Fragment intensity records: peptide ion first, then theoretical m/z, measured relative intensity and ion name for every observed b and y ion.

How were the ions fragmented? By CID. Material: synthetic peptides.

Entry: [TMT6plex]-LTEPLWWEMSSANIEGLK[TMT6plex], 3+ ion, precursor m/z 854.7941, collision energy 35
343.254 10 b1
376.276 80 y1
489.360 17 y2
546.381 70 y3
573.345 27 b3
574.330 7 y9^2
639.850 3 y10^2
670.397 3 b4
675.424 100 y4
704.371 3 y11^2
783.481 23 b5
788.508 20 y5
797.411 20 y12^2
902.551 50 y6
946.993 7 y14^2
969.561 90 b6
973.588 17 y7
1060.620 10 y8
1110.564 17 y17^2
1147.652 7 y9
1155.640 27 b7
1284.683 17 b8
1415.723 13 b9
1502.755 7 b10
1660.824 3 b12

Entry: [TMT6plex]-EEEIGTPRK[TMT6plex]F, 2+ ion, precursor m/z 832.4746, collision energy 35
359.213 30 b1
467.787 2 y6^2
488.255 42 b2
523.344 24 y2
524.329 34 y7^2
571.306 14 b8^2
588.851 62 y8^2
617.298 100 b3
653.372 70 y9^2
679.445 4 y3
730.382 44 b4
749.935 66 b9^2
776.498 58 y4
787.404 32 b5
877.546 12 y5
888.451 34 b6
934.567 74 y6
985.504 2 b7
1047.651 70 y7
1141.605 18 b8
1176.694 36 y8
1305.736 30 y9

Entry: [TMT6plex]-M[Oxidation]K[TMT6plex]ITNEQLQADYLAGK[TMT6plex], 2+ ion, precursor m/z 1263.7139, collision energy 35
433.297 12 y2
780.482 100 y5
955.508 12 b12^2
966.546 25 y7
1075.615 12 y15^2
1094.604 25 y8
1335.747 25 y10
1560.882 12 b9
1679.880 25 y13
1746.946 75 b11

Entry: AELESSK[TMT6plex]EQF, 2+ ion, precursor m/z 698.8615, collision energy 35
201.087 2 b2
294.145 9 y2
314.171 8 b3
423.187 10 y3
434.242 1 y5^2
443.214 16 b4
477.758 4 y6^2
487.771 10 b7^2
530.246 9 b5
542.280 13 y7^2
552.293 18 b8^2
598.822 70 y8^2
616.322 100 b9^2
617.278 58 b6
663.343 7 y9^2
780.445 16 y4
867.477 25 y5
954.509 50 y6
974.536 52 b7
1083.552 11 y7
1103.578 37 b8
1196.636 2 y8

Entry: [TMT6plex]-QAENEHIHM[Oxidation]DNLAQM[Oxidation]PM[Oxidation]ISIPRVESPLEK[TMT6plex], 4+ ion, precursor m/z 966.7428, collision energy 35
376.276 10 y1
469.730 20 b6^2
526.272 10 b7^2
594.802 20 b8^2
642.380 20 y9^2
668.319 10 b9^2
725.833 40 b10^2
742.438 10 y11^2
782.854 20 b11^2
801.394 30 b5
802.487 30 y5
839.396 20 b12^2
843.780 10 y20^3
861.073 10 b20^3
874.915 30 b13^2
921.024 60 y14^2
931.530 60 y6
938.453 90 b6
945.458 100 b22^3
994.542 30 y15^2
1012.462 30 b15^2
1021.495 10 b24^3
1030.598 20 y7
1050.505 10 b25^3
1051.537 50 b7
1058.571 20 y16^2
1094.089 20 y17^2
1163.565 10 b28^3
1169.581 10 y28^3
1188.596 10 b8
1207.653 20 y19^2
1338.684 20 y21^2
1339.632 10 b21^2

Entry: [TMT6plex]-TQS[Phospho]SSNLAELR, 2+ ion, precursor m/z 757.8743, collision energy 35
288.203 72 y2
301.187 2 y5^2
331.218 14 b1
417.246 11 y3
445.241 2 y8^2
459.276 18 b2
488.283 17 y4
528.740 98 y9^2
592.769 2 y10^2
601.367 28 y5
626.275 4 b3
713.307 12 b4
715.410 30 y6
800.339 8 b5
802.442 18 y7
889.474 100 y8
914.382 6 b6
1027.466 12 b7
1056.472 15 y9
1098.503 11 b8
1184.531 1 y10
1227.546 36 b9
1340.630 14 b10

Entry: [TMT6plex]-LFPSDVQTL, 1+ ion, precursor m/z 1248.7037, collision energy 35
490.323 25 b2
674.407 6 b4
759.388 12 y7
789.434 100 b5
888.503 29 b6
906.457 16 y8
1016.561 36 b7
1117.609 21 b8

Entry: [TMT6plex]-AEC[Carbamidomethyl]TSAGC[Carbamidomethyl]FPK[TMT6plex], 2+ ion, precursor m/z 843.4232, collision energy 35
301.207 8 b1
376.276 19 y1
430.250 22 b2
473.328 100 y2
590.281 16 b3
620.397 22 y3
691.328 17 b4
778.360 28 b5
780.428 12 y4
837.449 2 y5
849.397 13 b6
906.419 17 b7
908.486 22 y6
995.518 26 y7
1066.449 40 b8
1096.566 16 y8
1213.518 47 b9
1256.596 22 y9
1310.571 2 b10
1385.639 13 y10

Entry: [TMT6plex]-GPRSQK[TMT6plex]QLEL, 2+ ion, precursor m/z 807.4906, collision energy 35
540.346 4 b3
556.851 5 b6^2
615.872 2 y8^2
620.880 34 b7^2
627.378 2 b4
664.398 8 y9^2
677.422 46 b8^2
741.943 100 b9^2
755.436 4 b5
859.545 3 y5
987.604 2 y6
1074.636 6 y7
1112.694 2 b6
1327.790 3 y9

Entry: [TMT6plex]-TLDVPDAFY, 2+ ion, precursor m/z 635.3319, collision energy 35
329.150 21 y2
559.329 2 b3
612.266 50 y5
658.397 67 b4
870.477 7 b6
941.514 100 b7
1088.583 17 b8

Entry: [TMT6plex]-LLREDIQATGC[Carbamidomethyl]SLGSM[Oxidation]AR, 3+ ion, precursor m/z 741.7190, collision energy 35
393.191 14 y3
428.758 100 b5^2
537.245 14 y5
549.329 43 b7^2
584.848 29 b8^2
635.372 29 b9^2
663.883 29 b10^2
787.414 29 b12^2
872.467 14 b14^2
954.413 14 y9
1025.019 14 b17^2
1367.641 14 y13

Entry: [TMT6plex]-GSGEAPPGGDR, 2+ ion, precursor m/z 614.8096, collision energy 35
175.119 7 y1
287.192 5 b1
347.167 2 y3
374.224 8 b2
399.691 1 y8^2
404.189 3 y4
431.245 6 b3
471.717 1 y10^2
501.242 11 y5
560.288 100 b4
598.294 43 y6
631.325 70 b5
669.331 55 y7
728.378 11 b6
798.374 4 y8
855.396 9 y9
882.452 4 b8
939.473 3 b9
942.428 7 y10
1054.500 42 b10

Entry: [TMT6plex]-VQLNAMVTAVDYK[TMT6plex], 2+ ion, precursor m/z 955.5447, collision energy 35
329.239 7 b1
376.276 48 y1
457.297 10 b2
463.263 7 y6^2
539.339 48 y2
570.381 10 b3
654.366 14 y3
670.858 7 y10^2
684.424 10 b4
727.400 10 y11^2
753.434 14 y4
755.461 31 b5
791.429 7 y12^2
824.472 17 y5
886.502 34 b6
925.519 100 y6
985.570 24 b7
1024.588 14 y7
1086.618 14 b8
1155.628 10 y8
1157.655 7 b9
1226.665 7 y9
1256.723 14 b10
1340.708 10 y10
1371.750 31 b11
1453.792 7 y11
1534.814 14 b12
1581.851 10 y12

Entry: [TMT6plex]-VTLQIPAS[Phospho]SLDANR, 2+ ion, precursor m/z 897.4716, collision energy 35
329.239 9 b1
360.199 25 y3
430.286 10 b2
457.192 7 y8^2
475.226 8 y4
505.719 3 y9^2
543.370 12 b3
562.261 3 y10^2
588.310 8 y5
626.290 6 y11^2
671.429 46 b4
675.342 26 y6
682.832 6 y12^2
733.356 9 y13^2
784.513 100 b5
842.340 39 y7
881.566 41 b6
913.378 28 y8
952.603 19 b7
1010.430 45 y9
1119.601 4 b8
1123.514 8 y10
1206.633 3 b9
1251.573 4 y11
1319.717 6 b10
1364.657 8 y12
1434.744 16 b11
1465.705 8 y13
1505.781 2 b12
1619.824 8 b13